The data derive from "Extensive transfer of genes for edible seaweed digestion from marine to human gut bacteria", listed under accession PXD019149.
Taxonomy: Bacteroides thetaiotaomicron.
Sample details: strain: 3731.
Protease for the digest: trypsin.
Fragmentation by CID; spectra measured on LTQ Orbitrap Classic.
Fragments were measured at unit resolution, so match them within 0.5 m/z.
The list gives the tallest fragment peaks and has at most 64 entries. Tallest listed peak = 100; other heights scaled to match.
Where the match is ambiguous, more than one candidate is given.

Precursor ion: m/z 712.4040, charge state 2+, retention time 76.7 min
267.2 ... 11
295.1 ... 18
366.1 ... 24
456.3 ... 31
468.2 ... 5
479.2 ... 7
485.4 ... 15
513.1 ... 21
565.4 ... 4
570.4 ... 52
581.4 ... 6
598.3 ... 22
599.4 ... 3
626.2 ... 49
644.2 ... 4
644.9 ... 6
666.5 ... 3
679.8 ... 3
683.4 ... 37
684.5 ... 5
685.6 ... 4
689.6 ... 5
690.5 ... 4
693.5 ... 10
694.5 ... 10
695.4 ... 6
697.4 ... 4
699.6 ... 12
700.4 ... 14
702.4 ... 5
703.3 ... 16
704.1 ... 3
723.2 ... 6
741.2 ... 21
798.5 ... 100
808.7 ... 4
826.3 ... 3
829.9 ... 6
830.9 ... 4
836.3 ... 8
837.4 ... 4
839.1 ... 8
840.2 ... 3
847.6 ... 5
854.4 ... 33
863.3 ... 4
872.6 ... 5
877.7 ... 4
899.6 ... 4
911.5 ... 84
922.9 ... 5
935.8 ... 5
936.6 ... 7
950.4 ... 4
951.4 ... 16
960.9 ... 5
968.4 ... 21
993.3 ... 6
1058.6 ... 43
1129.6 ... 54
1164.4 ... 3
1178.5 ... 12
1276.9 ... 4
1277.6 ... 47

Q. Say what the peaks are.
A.
267.2 → a2
295.1 → b2
366.1 → b3
456.3 → y4 or y8++
485.4 → a4
513.1 → b4
565.4 → y10++
570.4 → y5
598.3 → a5
626.2 → b5
683.4 → y6
684.5 → y6 13C
703.3 → parent-H2O++
723.2 → b6-H2O
741.2 → b6
798.5 → y7
836.3 → b7-H2O
837.4 → b7-H2O 13C
854.4 → b7
911.5 → y8
950.4 → b8-H2O
951.4 → b8-NH3
968.4 → b8
1058.6 → y9
1129.6 → y10
1178.5 → b10
1277.6 → b11

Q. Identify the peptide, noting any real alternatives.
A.
* FFAFLDINPLVK (confidence 0.99)